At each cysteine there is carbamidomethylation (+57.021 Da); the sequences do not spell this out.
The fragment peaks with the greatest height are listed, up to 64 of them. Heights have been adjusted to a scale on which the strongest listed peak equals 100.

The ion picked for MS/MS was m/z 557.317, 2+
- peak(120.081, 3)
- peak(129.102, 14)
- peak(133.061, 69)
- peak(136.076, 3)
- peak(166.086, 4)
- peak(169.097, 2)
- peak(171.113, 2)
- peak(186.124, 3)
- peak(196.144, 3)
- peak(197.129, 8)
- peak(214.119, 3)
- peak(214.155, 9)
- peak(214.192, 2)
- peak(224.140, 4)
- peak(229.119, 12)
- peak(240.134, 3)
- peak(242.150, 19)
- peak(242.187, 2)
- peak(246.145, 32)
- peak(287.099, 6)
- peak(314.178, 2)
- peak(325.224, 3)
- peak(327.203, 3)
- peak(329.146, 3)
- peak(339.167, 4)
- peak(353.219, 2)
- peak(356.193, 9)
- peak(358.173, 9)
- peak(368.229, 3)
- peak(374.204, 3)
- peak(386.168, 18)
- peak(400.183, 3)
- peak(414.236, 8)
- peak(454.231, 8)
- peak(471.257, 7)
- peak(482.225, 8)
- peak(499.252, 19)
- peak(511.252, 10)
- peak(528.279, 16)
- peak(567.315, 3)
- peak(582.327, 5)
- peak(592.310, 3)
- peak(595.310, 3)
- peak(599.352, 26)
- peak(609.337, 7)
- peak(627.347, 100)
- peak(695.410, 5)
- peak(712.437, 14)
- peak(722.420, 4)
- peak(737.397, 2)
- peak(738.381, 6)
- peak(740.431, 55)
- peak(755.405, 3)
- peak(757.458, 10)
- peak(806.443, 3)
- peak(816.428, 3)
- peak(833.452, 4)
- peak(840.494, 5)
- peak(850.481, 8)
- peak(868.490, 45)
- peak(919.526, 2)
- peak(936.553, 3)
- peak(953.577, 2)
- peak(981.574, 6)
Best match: KLGDNVIQIN (firm)
Modifications: none
Chemical formula: C48H84N14O16
Backbone bonds with an ion: 7 of 9
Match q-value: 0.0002
Species: Caenorhabditis elegans
Termini: one end was not made by the enzyme
Assignments:
133.061 y1
171.113 LG internal
186.124 NV-CO internal
214.119 NV internal
214.155 IQ-CO internal
214.192 a2
229.119 y2-NH3
242.150 IQ internal
242.187 b2
246.145 y2
287.099 GDN internal
314.178 b6++
327.203 NVI internal
329.146 DNV internal
356.193 y3-H2O
374.204 y3
386.168 GDNV internal
400.183 LGDN internal
414.236 b4
511.252 b5-NH3
528.279 b5
599.352 a6
609.337 b6-H2O
627.347 b6
712.437 a7
722.420 b7-H2O
740.431 b7
840.494 a8
850.481 b8-H2O
868.490 b8
953.577 a9
981.574 b9

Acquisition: Origin (species): Caenorhabditis elegans. The sample: strain: syp-4::ha(ie29); gfp::cosa-1(meIs8); genotype: HA-tagged SYP-4, GFP-tagged COSA-1; material: meiotic nuclei from germline; time: young adult (48 hours after L1); medium: peptone-enriched nematode growth medium with E. coli OP50; treatment: bait: anti-HA antibody (SYP-4::HA); extract: anti-HA immunoprecipitation, in-gel digestion. Protein digestion was performed with chymotrypsin.